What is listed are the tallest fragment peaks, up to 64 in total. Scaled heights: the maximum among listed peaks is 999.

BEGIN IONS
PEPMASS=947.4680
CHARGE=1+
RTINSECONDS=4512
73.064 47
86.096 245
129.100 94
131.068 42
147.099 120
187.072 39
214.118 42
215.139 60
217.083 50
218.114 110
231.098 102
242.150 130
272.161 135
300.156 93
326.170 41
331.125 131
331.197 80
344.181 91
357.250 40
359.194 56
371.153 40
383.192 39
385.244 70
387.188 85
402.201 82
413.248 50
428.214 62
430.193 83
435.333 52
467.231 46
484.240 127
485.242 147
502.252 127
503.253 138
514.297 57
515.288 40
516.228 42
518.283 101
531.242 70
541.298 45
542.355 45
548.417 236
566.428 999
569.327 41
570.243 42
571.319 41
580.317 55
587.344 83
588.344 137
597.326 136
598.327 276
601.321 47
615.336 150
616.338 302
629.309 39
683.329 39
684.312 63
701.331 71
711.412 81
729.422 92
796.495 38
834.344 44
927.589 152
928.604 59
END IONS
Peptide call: SENVTGLDL
Estimated confidence: 90%
Modifications: none
Molecular formula: C39H66N10O17
Monoisotopic mass: 946.4607 Da
Explained intensity: 12%
Bond coverage: 4 of 8
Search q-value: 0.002
From protein: CCR4-NOT transcription complex subunit 2 (CNOT2, Q9NZN8)
Protein positions: 219-227
Taxon: Homo sapiens
Explained peaks: 86.096 [immonium L/I], 217.083 [b2], 331.125 [b3], 402.201 [a4], 430.193 [b4], 518.283 [y5], 531.242 [b5]

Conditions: The biological source of the sample is Homo sapiens. The spectra come from peptides that were not subjected to protease digestion. Fragmentation was carried out by HCD, with Q Exactive as the instrument.